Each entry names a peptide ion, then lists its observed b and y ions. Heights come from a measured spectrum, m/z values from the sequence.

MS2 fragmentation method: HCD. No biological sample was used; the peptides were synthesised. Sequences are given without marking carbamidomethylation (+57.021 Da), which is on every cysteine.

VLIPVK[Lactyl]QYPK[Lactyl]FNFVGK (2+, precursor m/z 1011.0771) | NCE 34
{147.113, 11%} y1
{204.134, 29%} y2
{213.160, 72%} b2
{303.203, 12%} y3
{564.314, 20%} y5
{711.382, 15%} y6
{1008.551, 100%} y8
{1171.615, 35%} y9
{1299.673, 15%} y10
{1499.789, 9%} y11
{1695.911, 18%} y13

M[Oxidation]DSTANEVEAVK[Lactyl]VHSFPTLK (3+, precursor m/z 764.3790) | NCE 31
{147.113, 66%} y1
{260.197, 25%} y2
{263.070, 100%} b2
{350.102, 16%} b3
{361.245, 2%} y3
{415.232, 12%} y7^2
{451.149, 8%} b4
{458.297, 35%} y4
{522.186, 3%} b5
{564.824, 17%} y9^2
{605.366, 7%} y5
{614.358, 6%} y10^2
{636.229, 4%} b6
{649.877, 7%} y11^2
{692.398, 28%} y6
{714.398, 10%} y12^2
{763.932, 12%} y13^2
{828.454, 8%} y14^2
{829.457, 40%} y7
{864.340, 3%} b8
{885.475, 23%} y15^2
{920.994, 6%} y16^2
{928.525, 22%} y8
{971.518, 19%} y17^2
{993.383, 4%} b9
{1064.420, 2%} b10
{1128.641, 33%} y9
{1227.710, 11%} y10
{1298.747, 22%} y11
{1427.789, 7%} y12
{1526.858, 5%} y13
{1655.900, 1%} y14

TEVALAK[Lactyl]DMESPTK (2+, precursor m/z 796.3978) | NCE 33
{147.113, 56%} y1
{231.098, 100%} b2
{248.160, 6%} y2
{330.166, 47%} b3
{345.213, 37%} y3
{401.203, 23%} b4
{432.245, 34%} y4
{514.287, 5%} b5
{539.758, 2%} y9^2
{561.288, 8%} y5
{585.324, 3%} b6
{692.328, 11%} y6
{807.355, 22%} y7
{1007.471, 34%} y8
{1078.509, 64%} y9
{1191.593, 33%} y10
{1262.630, 44%} y11
{1361.698, 13%} y12

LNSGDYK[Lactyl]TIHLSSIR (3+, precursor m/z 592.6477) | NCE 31
{175.119, 100%} y1
{228.134, 89%} b2
{288.203, 34%} y2
{315.166, 17%} b3
{375.235, 7%} y3
{462.267, 55%} y4
{463.775, 7%} y8^2
{563.833, 8%} y9^2
{575.351, 31%} y5
{645.364, 16%} y10^2
{702.878, 22%} y11^2
{712.410, 36%} y6
{731.388, 24%} y12^2
{774.904, 37%} y13^2
{825.494, 10%} y7
{831.926, 8%} y14^2
{926.542, 6%} y8
{1126.658, 5%} y9

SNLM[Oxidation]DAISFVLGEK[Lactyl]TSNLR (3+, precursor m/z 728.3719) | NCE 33
{175.119, 12%} y1
{202.082, 11%} b2
{288.203, 8%} y2
{315.166, 6%} b3
{395.725, 6%} y6^2
{402.246, 7%} y3
{462.202, 3%} b4
{488.757, 2%} y8^2
{489.278, 23%} y4
{545.299, 4%} y9^2
{577.229, 4%} b5
{590.326, 45%} y5
{648.266, 10%} b6
{761.350, 9%} b7
{790.442, 29%} y6
{848.382, 6%} b8
{919.484, 19%} y7
{976.506, 100%} y8
{995.450, 7%} b9
{1089.590, 42%} y9
{1094.519, 3%} b10
{1188.658, 5%} y10
{1335.727, 2%} y11
{1422.759, 2%} y12

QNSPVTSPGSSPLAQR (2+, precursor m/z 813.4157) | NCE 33
{175.119, 9%} y1
{243.109, 13%} b2
{303.178, 2%} y2
{330.141, 13%} b3
{374.215, 3%} y3
{456.749, 4%} y9^2
{500.265, 2%} y10^2
{584.352, 10%} y5
{648.849, 3%} y13^2
{671.383, 7%} y6
{714.342, 2%} b7
{758.416, 4%} y7
{815.437, 8%} y8
{912.490, 100%} y9
{999.522, 45%} y10
{1100.569, 54%} y11
{1199.638, 8%} y12
{1296.691, 49%} y13
{1383.723, 13%} y14

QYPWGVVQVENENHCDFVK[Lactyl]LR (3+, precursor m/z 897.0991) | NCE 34
{175.119, 71%} y1
{288.203, 38%} y2
{292.129, 50%} b2
{389.182, 23%} b3
{488.319, 66%} y3
{587.388, 25%} y4
{734.456, 100%} y5
{849.483, 49%} y6
{1058.018, 23%} y17^2
{1260.615, 18%} y9

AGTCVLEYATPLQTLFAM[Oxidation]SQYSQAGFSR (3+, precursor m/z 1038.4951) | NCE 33
{175.119, 52%} y1
{230.114, 10%} b3
{262.151, 41%} y2
{409.219, 16%} y3
{466.241, 67%} y4
{537.278, 59%} y5
{665.337, 33%} y6
{752.369, 95%} y7
{915.432, 83%} y8
{1043.490, 35%} y9
{1130.522, 100%} y10
{1277.558, 42%} y11
{1348.595, 48%} y12
{1495.663, 48%} y13
{1709.795, 13%} y15

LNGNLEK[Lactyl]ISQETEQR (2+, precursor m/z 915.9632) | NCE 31
{175.119, 26%} y1
{228.134, 9%} b2
{285.156, 15%} b3
{303.178, 21%} y2
{399.199, 18%} b4
{432.220, 8%} y3
{439.204, 5%} y7^2
{512.283, 10%} b5
{533.268, 26%} y4
{595.804, 1%} y9^2
{641.325, 4%} b6
{660.326, 1%} y10^2
{662.310, 23%} y5
{700.357, 4%} b12^2
{716.868, 1%} y11^2
{790.369, 13%} y6
{802.400, 3%} y13^2
{841.441, 14%} b7
{877.401, 100%} y7
{954.525, 3%} b8
{990.485, 57%} y8
{1190.601, 43%} y9
{1298.659, 2%} b11
{1319.644, 39%} y10
{1432.728, 8%} y11
{1528.749, 1%} b13
{1603.792, 9%} y13

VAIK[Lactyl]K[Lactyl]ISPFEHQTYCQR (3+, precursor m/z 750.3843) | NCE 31
{171.113, 100%} b2
{175.119, 41%} y1
{284.197, 25%} b3
{303.178, 4%} y2
{484.313, 7%} b4
{496.722, 3%} y7^2
{684.429, 17%} b5
{797.513, 5%} b6
{884.545, 1%} b7

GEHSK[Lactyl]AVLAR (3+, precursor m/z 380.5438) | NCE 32
{175.119, 38%} y1
{180.124, 3%} y3^2
{187.071, 1%} b2
{229.658, 2%} y4^2
{246.156, 31%} y2
{306.143, 10%} b5^2
{324.130, 7%} b3
{341.661, 10%} b6^2
{359.240, 100%} y3
{391.196, 2%} b7^2
{411.162, 5%} b4
{458.309, 38%} y4
{477.280, 2%} y8^2
{529.346, 12%} y5
{611.278, 13%} b5
{682.315, 28%} b6
{729.462, 1%} y6
{781.384, 5%} b7
{816.494, 1%} y7

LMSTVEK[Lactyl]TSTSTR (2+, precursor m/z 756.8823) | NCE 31
{175.119, 33%} y1
{245.132, 41%} b2
{276.167, 8%} y2
{332.164, 13%} b3
{363.199, 10%} y3
{426.725, 5%} y7^2
{433.212, 7%} b4
{464.246, 14%} y4
{491.246, 4%} y8^2
{525.263, 1%} b9^2
{532.280, 5%} b5
{540.780, 2%} y9^2
{551.278, 36%} y5
{591.304, 3%} y10^2
{652.326, 49%} y6
{661.323, 1%} b6
{700.340, 7%} y12^2
{852.442, 44%} y7
{981.485, 100%} y8
{1080.553, 29%} y9
{1181.601, 21%} y10
{1268.633, 47%} y11
{1399.673, 3%} y12

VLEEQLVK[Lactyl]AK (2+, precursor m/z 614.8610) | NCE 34
{147.113, 42%} y1
{213.160, 85%} b2
{218.150, 31%} y2
{342.202, 14%} b3
{418.266, 100%} y3
{471.245, 4%} b4
{517.334, 60%} y4
{599.304, 9%} b5
{630.419, 47%} y5
{758.477, 26%} y6
{887.520, 53%} y7
{1016.562, 97%} y8
{1129.646, 16%} y9

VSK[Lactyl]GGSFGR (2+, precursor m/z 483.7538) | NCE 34
{175.119, 4%} y1
{187.108, 5%} b2
{232.140, 2%} y2
{262.135, 1%} y5^2
{379.209, 3%} y3
{387.224, 1%} b3
{390.704, 13%} y7^2
{434.220, 4%} y8^2
{444.245, 1%} b4
{466.241, 3%} y4
{523.262, 16%} y5
{580.284, 100%} y6
{780.400, 27%} y7
{867.432, 28%} y8